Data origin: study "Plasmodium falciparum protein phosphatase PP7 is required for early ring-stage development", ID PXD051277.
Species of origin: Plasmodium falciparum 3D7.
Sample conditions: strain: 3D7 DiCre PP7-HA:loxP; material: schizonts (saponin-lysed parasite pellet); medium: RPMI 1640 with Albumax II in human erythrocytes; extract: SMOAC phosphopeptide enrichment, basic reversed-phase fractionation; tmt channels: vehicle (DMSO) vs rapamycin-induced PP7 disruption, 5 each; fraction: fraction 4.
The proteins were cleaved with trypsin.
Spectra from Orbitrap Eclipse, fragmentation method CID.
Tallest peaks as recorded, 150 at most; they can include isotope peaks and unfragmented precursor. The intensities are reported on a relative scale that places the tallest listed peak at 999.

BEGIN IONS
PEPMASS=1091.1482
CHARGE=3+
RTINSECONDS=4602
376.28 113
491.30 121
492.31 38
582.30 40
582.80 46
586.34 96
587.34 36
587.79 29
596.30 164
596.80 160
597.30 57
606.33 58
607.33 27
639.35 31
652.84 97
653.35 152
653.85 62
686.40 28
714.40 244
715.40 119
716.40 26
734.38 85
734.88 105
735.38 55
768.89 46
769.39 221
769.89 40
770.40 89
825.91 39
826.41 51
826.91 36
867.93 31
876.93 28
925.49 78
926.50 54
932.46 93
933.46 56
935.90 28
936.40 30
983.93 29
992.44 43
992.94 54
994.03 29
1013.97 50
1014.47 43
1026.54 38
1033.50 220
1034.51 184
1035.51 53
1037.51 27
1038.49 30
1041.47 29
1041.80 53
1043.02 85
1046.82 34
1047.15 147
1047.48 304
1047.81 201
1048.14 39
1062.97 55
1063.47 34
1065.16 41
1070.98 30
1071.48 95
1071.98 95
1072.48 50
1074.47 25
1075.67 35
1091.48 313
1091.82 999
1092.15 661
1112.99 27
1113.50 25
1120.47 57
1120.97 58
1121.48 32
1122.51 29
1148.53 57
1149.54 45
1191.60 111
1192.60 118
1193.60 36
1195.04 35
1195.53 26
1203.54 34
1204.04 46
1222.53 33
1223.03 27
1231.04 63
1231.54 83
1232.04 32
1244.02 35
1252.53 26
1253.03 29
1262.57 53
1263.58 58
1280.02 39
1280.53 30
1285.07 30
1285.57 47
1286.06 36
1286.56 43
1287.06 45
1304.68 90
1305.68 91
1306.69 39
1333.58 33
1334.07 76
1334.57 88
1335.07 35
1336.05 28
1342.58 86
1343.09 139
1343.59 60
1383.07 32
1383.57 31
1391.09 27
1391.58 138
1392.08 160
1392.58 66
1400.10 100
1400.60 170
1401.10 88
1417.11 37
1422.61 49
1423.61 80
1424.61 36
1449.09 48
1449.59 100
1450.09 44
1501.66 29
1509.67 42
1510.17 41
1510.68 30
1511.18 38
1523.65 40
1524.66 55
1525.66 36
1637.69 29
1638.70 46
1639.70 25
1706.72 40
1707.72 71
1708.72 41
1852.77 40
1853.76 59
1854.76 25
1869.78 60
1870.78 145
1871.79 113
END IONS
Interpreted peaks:
y1 +K[+229.1629] 376.28
y2 +D 491.30
y3 +D 606.33
y4 +Y 769.39
y5 +Y 932.46
y6 +T 1033.50
y7 +D 1148.53
y8 +N 1262.57
y9 +C[+57.0215] 1422.61
y10 +T 1523.65
y11 +N 1637.69
b3 +[+229.1629]-INE 586.34
b4 +Q 714.40
b6 +PN 925.49
b8 +EH 1191.60
b8++ 596.30
b9 +I 1304.68
b9++ 652.84
b10++ +Y 734.38
y12-H3PO4 1706.72
y13-H3PO4 1869.78
b7-NH3 1037.51
b8-NH3++ 587.79
b11-H3PO4++ 768.89
b12-H3PO4++ 825.91
b16-H3PO4++ 1070.98
a4 686.40
y2 iso1 492.31
b3 iso1 587.34
b8++ iso1 596.80
b8++ iso2 597.30
y3 iso1 607.33
b9++ iso1 653.35
b9++ iso2 653.85
b4 iso1 715.40
b4 iso2 716.40
b10++ iso1 734.88
b10++ iso2 735.38
y4 iso1 770.40
b12-H3PO4++ iso1 826.41
b12-H3PO4++ iso2 826.91
b6 iso1 926.50
y5 iso1 933.46
y6 iso1 1034.51
y6 iso2 1035.51
y7 iso1 1149.54
b8 iso1 1192.60
b8 iso2 1193.60
y8 iso1 1263.58
b9 iso1 1305.68
b9 iso2 1306.69
y9 iso1 1423.61
y9 iso2 1424.61
y10 iso1 1524.66
y10 iso2 1525.66
y11 iso1 1638.70
y11 iso2 1639.70
y12-H3PO4 iso1 1707.72
y12-H3PO4 iso2 1708.72
Match: [+229.1629]-INEQPNEHIYS[+79.9663]NTC[+57.0215]NDTYYDDK[+229.1629]
Conf.: very high
Competing matches: -
Mods: a TMT 6/10/11-plex tag on the N-terminus, phosphorylation on S11, carbamidomethylation on C14 and a TMT 6/10/11-plex tag on K22 | Elemental formula: C131[13C]8H206N33[15N]2O52PS | Backbone bonds with an ion: 17 of 21 | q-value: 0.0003 | Species: Plasmodium falciparum | Stretches of unproven order: I1-E3, P5-N6, E7-H8